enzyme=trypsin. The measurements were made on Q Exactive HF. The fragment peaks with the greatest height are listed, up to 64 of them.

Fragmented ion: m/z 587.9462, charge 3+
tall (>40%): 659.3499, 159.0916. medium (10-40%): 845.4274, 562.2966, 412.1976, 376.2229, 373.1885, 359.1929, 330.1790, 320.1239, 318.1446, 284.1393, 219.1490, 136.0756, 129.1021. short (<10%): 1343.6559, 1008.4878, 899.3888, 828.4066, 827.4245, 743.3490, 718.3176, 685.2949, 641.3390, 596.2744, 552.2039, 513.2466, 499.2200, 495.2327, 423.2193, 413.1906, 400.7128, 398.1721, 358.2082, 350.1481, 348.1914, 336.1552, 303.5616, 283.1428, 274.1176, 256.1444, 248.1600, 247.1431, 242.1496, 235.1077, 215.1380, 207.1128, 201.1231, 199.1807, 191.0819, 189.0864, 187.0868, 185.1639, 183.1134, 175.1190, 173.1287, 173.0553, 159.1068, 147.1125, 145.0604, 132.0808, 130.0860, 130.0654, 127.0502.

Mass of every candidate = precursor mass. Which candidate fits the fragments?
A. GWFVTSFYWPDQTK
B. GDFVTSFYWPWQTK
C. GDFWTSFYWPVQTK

B
Matches among the b and y ions: 3 for A, 10 for B and 5 for C.

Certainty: 99%
Fragment assignments: 129.1021 (y1-H2O), 130.0860 (y1-NH3), 136.0756 (Imm-Y), 145.0604 (a2), 147.1125 (y1), 159.0916 (Imm-W), 173.0553 (b2), 173.1287 (internal VT-CO), 183.1134 (internal VT-H2O), 189.0864 (internal TS), 201.1231 (internal VT), 207.1128 (internal SF-CO), 219.1490 (internal FV-CO), 235.1077 (internal SF), 247.1431 (internal FV), 248.1600 (y2), 256.1444 (internal WP-CO), 284.1393 (internal WP), 318.1446 (internal TSF-H2O), 320.1239 (b3), 330.1790 (y5²⁺), 336.1552 (internal TSF), 348.1914 (internal FVT), 350.1481 (internal YW), 358.2082 (y3-H2O), 359.1929 (y3-NH3), 398.1721 (internal SFY), 412.1976 (internal PWQ), 423.2193 (y6²⁺), 499.2200 (internal TSFY), 513.2466 (internal PWQT), 562.2966 (y4), 641.3390 (y5-H2O), 659.3499 (y5), 827.4245 (y6-H2O), 828.4066 (y6-NH3), 845.4274 (y6), 899.3888 (b8-H2O), 1008.4878 (y7)